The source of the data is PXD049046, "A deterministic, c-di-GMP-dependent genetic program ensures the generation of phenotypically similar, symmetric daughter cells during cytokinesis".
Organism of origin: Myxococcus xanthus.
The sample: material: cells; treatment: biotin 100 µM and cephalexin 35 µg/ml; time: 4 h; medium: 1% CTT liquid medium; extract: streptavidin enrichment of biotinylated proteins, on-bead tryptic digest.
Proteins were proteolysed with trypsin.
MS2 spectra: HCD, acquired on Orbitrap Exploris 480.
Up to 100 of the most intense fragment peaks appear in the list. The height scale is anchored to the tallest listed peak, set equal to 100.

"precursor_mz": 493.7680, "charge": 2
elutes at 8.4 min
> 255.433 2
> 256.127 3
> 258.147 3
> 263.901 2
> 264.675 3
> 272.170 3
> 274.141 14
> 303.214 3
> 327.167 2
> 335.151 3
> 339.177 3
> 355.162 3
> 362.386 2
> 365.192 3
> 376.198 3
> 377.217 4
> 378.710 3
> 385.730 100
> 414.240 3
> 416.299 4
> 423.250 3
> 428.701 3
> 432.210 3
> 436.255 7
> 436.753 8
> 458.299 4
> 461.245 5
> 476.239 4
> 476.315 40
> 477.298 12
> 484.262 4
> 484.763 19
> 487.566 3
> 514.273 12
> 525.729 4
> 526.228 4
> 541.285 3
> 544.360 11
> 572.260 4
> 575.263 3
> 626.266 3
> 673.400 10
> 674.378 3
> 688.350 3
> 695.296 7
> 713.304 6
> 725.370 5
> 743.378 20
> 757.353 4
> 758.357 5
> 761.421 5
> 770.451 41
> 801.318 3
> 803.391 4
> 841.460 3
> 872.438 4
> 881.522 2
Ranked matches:
1. DTPEQLKR [secure, 99%]
Modifications: none; Molecular formula: C41H71N13O15; Share of listed intensity explained: 47%; Bond coverage: 6 of 7; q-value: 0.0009; Observed mass: 985.521 Da; Order not shown by the fragments: K7-R8
What each peak is: 303.214: y2 | 416.299: y3 | 544.360: y4 | 673.400: y5 | 770.451: y6 | 385.730: y6++ | 436.255: y7++ | 377.217: y6-NH3++ | 484.763: parent-H2O++ | 355.162: PEQ internal | 436.753: y7++ iso1